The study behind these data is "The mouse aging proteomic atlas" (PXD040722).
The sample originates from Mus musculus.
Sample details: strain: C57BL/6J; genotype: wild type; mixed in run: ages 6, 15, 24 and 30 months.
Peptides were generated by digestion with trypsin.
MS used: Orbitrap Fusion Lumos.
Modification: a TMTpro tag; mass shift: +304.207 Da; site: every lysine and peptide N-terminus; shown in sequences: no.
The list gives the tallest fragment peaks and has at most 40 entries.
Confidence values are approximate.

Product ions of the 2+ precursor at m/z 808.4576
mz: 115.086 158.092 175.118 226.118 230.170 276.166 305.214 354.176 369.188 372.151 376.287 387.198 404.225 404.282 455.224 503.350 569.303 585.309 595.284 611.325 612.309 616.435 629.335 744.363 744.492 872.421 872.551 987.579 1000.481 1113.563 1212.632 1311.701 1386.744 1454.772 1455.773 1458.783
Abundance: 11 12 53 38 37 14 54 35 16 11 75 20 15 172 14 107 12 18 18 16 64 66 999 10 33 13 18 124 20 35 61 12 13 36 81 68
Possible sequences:
- VVLQQDPQQTR (prob. 0.99)
PTMs: only the fixed ones | Chemical formula: C63[13C]7H119N19[15N]2O22 | Monoisotopic mass: 1614.9014 Da | Error: -0.5 ppm | Matched intensity: 87% | Bond coverage: 9 of 10 | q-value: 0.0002 | From protein: Periplakin (Ppl, Q9R269) | Taxon: Mus musculus
Interpreted peaks: 158.092 y1-17, 175.118 y1, 226.118 int(PQ), 276.166 y2, 305.214 cleaved tag, 354.176 int(PQQ), 372.151 int(QQD), 376.287 a1, 387.198 y3-17, 404.225 y3, 404.282 b1, 455.224 int(PQQT), 503.350 b2, 611.325 y5-18, 612.309 y5-17, 616.435 b3, 629.335 y5, 744.363 y6, 744.492 b4, 872.421 y7, 872.551 b5, 987.579 b6, 1000.481 y8, 1113.563 y9, 1212.632 y10